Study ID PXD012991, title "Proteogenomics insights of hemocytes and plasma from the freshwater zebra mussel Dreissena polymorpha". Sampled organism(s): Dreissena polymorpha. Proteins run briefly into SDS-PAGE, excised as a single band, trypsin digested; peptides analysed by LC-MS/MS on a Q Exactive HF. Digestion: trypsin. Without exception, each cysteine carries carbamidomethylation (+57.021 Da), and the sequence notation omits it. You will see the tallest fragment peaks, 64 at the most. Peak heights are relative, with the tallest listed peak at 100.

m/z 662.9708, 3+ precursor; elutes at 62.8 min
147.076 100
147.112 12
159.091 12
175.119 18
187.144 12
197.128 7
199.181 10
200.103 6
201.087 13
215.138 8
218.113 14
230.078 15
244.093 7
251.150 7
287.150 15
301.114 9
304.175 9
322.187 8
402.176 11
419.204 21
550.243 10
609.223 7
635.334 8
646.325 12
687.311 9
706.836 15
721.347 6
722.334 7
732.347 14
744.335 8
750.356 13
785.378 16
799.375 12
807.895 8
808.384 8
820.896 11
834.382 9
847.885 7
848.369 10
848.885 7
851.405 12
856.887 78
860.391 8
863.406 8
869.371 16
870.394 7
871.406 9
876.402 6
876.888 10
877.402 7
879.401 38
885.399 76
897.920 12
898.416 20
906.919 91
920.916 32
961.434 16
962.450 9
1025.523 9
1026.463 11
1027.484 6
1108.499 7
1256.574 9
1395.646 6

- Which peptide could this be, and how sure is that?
  FRDMLSEFTERGQDGAQ
Probability: 0.99

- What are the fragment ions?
  y1 147.08, y2-18 200.10, y2-17 201.09, y2 218.11, QD internal 244.09, b2-17 287.15, GQD internal 301.11, b2 304.18, b3-17 402.18, b3 419.20, b4 550.24, b11^2 706.84, b6-18 732.35, b6 750.36, b13^2 799.38, b14-18^2 847.89, b14-17^2 848.37, a7 851.41, b14^2 856.89, y8 860.39, b15-17^2 876.89, b7 879.40, b15^2 885.40, b16^2 920.92, y9 961.43, b8 1026.46, y10 1108.50, b11-17 1395.65